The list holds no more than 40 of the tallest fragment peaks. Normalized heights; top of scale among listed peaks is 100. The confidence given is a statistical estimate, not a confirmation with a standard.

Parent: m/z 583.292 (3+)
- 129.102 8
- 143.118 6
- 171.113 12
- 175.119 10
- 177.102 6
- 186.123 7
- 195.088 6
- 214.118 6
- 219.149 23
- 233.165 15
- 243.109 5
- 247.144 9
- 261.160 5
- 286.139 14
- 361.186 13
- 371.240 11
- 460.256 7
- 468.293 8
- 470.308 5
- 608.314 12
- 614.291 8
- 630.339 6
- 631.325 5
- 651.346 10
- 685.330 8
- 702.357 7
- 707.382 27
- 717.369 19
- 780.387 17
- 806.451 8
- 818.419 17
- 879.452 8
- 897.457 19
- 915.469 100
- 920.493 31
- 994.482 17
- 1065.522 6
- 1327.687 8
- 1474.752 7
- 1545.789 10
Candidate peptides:
#1 FLGAAGNAMPTSC[Carbamidomethyl]VPVR	0.99
Chemical formula: C75H122N22O22S2 | Backbone bonds with an ion: 11 of 16 | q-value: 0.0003 | Measured neutral mass: 1746.854 Da
Fragment ions:
- 129.102 8 = ?
- 143.118 6 = int(LG-28)
- 171.113 12 = int(LG)
- 175.119 10 = y1
- 177.102 6 = ?
- 186.123 7 = y3(2+)
- 195.088 6 = ?
- 214.118 6 = ?
- 219.149 23 = ?
- 233.165 15 = a2
- 243.109 5 = int(AGN)
- 247.144 9 = ?
- 261.160 5 = b2
- 286.139 14 = int(PTS)
- 361.186 13 = ?
- 371.240 11 = y3
- 460.256 7 = b5
- 468.293 8 = ?
- 470.308 5 = y4
- 608.314 12 = ?
- 614.291 8 = b7-17
- 630.339 6 = y5
- 631.325 5 = b7
- 651.346 10 = ?
- 685.330 8 = b8-17
- 702.357 7 = b8
- 707.382 27 = ?
- 717.369 19 = y6
- 780.387 17 = ?
- 806.451 8 = ?
- 818.419 17 = y7
- 879.452 8 = ?
- 897.457 19 = y8-18
- 915.469 100 = y8
- 920.493 31 = ?
- 994.482 17 = ?
- 1065.522 6 = ?
- 1327.687 8 = ?
- 1474.752 7 = ?
- 1545.789 10 = ?

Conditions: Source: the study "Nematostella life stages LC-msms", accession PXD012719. Source organism: Nematostella vectensis. The proteins underwent trypsin digestion. Instrument: Q Exactive. Note that fragments of known charge are reported as if singly charged.